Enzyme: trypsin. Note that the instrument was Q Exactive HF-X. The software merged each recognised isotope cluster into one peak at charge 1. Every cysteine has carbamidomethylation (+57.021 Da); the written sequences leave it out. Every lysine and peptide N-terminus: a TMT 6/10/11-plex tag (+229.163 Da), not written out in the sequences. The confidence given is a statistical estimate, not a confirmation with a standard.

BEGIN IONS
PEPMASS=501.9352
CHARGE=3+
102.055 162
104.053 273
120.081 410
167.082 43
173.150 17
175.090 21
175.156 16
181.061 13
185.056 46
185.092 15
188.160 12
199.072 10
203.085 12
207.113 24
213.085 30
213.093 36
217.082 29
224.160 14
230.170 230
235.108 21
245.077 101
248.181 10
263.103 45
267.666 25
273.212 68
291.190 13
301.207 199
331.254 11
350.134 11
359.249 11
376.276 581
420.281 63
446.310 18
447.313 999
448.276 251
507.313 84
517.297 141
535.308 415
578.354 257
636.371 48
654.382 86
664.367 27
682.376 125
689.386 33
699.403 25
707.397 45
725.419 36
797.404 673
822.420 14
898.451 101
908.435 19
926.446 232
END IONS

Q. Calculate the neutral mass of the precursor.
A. Applying (m/z − 1.00728) × 3 yields 1502.784 Da.

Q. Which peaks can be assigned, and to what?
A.
102.055 → imm(E)
104.053 → imm(M)
120.081 → imm(F)
175.090 → int(MA-CO)
203.085 → int(MA)
207.113 → int(FS-CO)
217.082 → int(DE-CO)
224.160 → y2^2+
230.170 → cleaved tag
235.108 → int(FS)
245.077 → int(DE)
263.103 → int(FD)
273.212 → a1
301.207 → b1
350.134 → int(SFD)
359.249 → y1-NH3
376.276 → y1
420.281 → a2
447.313 → y2
448.276 → b2
507.313 → a3
517.297 → b3-H2O
535.308 → b3
578.354 → y3
654.382 → a4
664.367 → b4-H2O
682.376 → b4
689.386 → y4-H2O
707.397 → y4
797.404 → b5
822.420 → y5
898.451 → a6
908.435 → b6-H2O
926.446 → b6

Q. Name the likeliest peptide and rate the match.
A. AFSFDEMAK, probability 99%

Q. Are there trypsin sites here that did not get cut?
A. None present.

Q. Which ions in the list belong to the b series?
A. b1, b2, b3, b4, b5 and b6.

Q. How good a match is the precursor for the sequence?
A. Since the calculated m/z is 501.9354, the error works out to -0.5 ppm.